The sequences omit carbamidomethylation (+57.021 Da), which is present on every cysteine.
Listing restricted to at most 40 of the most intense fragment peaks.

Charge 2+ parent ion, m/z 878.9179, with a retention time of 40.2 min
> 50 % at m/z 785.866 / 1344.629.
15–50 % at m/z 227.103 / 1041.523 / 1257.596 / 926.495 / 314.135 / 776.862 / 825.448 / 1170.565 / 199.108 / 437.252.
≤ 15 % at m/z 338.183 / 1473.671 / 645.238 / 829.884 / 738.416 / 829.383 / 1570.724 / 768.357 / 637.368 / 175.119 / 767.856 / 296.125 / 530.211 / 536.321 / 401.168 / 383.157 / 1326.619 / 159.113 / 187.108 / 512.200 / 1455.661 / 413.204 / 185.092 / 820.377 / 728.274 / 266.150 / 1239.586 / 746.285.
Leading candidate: VSPESSEDTSTTVVYR
Certainty: high, 99%
Alternatives: none close
Modifications: none; Elemental formula: C73H117N19O31; Calculated monoisotopic mass: 1755.8163 Da; Explained intensity: 95%; Taxon: Cricetulus griseus; Neutral mass: 1755.821 Da; Order not fixed by the main ion series: none
Peak identities:
m/z 175.119: y1
m/z 338.183: y2
m/z 437.252: y3
m/z 536.321: y4
m/z 637.368: y5
m/z 738.416: y6
m/z 825.448: y7
m/z 926.495: y8
m/z 1041.523: y9
m/z 1170.565: y10
m/z 1257.596: y11
m/z 1344.629: y12
m/z 1473.671: y13
m/z 1570.724: y14
m/z 785.866: y14++
m/z 829.383: y15++
m/z 187.108: b2
m/z 413.204: b4
m/z 1239.586: y11-H2O
m/z 1326.619: y12-H2O
m/z 1455.661: y13-H2O
m/z 776.862: y14-H2O++
m/z 820.377: y15-H2O++
m/z 266.150: b3-H2O
m/z 159.113: a2
m/z 185.092: internal SP
m/z 199.108: internal PE-CO
m/z 227.103: internal PE
m/z 296.125: internal SPE-H2O
m/z 314.135: internal SPE
m/z 401.168: internal SPES
m/z 530.211: internal PESSE
m/z 645.238: internal PESSED
m/z 829.884: y15++ iso1

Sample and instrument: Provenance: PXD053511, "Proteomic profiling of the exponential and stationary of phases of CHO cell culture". The sample derives from Cricetulus griseus. Sample conditions: strain: CHO-K1GS (non-antibody producing); material: cell pellet; medium: CD FortiCHO with 4 mM L-glutamine; treatment: cycloheximide before harvest; dose: 100 µg/ml for 5 min; time: 96 h (exponential phase). The sample was digested using trypsin. Instrument = Orbitrap Eclipse; fragmentation = HCD.